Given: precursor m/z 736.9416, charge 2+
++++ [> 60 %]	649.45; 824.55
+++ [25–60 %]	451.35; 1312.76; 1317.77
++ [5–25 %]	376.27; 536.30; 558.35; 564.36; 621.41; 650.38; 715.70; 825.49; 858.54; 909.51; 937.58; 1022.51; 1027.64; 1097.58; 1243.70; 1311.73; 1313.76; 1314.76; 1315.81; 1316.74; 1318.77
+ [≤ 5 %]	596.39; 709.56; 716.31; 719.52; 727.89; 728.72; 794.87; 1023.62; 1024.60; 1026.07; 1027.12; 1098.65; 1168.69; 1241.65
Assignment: [TMTpro]-AC[Carbamidomethyl]IPYLK[TMTpro]
Est. probability: 99%
Theoretical neutral mass: 1471.8718 Da
Mass error: -2.1 ppm
Explained intensity: 61%
Backbone bonds with an ion: 5 of 6
Source protein: Hydroxysteroid dehydrogenase-like protein 2 (HSDL2, Q6YN16)
Protein positions: 135-141
Neutral mass: 1471.869 Da
Interpreted peaks: 376.27: b1+, 451.35: y1+, 536.30: b2+, 564.36: y2+, 621.41: a3+, 649.45: b3+, 650.38: b3+ isotope, 709.56: y3-H2O+, 727.89: prec-H2O++, 824.55: y4+, 825.49: y4+ isotope, 909.51: b5+, 937.58: y5+, 1022.51: b6+, 1023.62: b6+ isotope, 1097.58: y6+, 1098.65: y6+ isotope

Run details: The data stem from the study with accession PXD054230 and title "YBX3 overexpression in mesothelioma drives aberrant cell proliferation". The sample was taken from Homo sapiens. Sample details: material: cultured cells; mixed conditions: mesothelioma patient-derived cell lines 7T, 8T, 13T and healthy primary control cells. The proteins underwent trypsin digestion. Setup: Orbitrap Fusion Lumos, CID. Fragment masses are of low resolution, good to about 0.5 m/z.